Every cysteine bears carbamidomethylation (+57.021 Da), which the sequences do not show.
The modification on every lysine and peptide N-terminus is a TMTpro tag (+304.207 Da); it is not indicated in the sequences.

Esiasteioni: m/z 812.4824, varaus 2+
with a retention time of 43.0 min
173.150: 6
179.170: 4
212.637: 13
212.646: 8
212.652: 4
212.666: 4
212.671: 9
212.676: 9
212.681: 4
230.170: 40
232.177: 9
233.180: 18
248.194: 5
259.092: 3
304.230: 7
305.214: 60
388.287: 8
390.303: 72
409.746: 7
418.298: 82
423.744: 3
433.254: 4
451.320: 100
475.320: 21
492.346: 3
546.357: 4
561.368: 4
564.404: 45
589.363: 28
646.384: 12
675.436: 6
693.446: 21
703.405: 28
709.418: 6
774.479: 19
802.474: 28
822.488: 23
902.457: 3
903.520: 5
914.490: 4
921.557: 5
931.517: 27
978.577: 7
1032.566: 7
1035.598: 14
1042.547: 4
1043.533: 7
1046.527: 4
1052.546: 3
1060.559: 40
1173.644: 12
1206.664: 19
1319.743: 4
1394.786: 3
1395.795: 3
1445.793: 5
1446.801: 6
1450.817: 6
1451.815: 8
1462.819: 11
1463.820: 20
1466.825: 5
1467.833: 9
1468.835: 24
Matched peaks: {"451.320": "y1 +K", "564.404": "y2 +I", "693.446": "y3 +E", "822.488": "y4 +E", "921.557": "y5 +V", "978.577": "y6 +G", "1035.598": "y7 +G", "1206.664": "y9 +GN", "418.298": "b1 +I", "475.320": "b2 +G", "589.363": "b3 +N", "646.384": "b4 +G", "703.405": "b5 +G", "802.474": "b6 +V", "931.517": "b7 +E", "1060.559": "b8 +E", "1173.644": "b9 +I", "675.436": "y3-18", "914.490": "b7-17", "1042.547": "b8-18", "1043.533": "b8-17", "390.303": "a1", "561.368": "a3", "774.479": "a6", "903.520": "a7", "1032.566": "a8", "259.092": "internal EE", "305.214": "tag ion"}
Likeliest peptide: IGNGGVEEIK
ID confidence: very strong
Mods: only the fixed ones; Calculated mass: 1622.9489 Da; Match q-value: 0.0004; Protein: non-specific serine/threonine protein kinase (Stk38l, A0ABK0LVI7); Location: 378-387; Measured neutral mass: 1622.950 Da; Order not shown by the fragments: none

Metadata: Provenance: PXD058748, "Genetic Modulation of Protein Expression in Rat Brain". The sample derives from Rattus norvegicus. The sample: material: whole brain. Protein cleavage by trypsin. Acquisition: HCD on Orbitrap Fusion.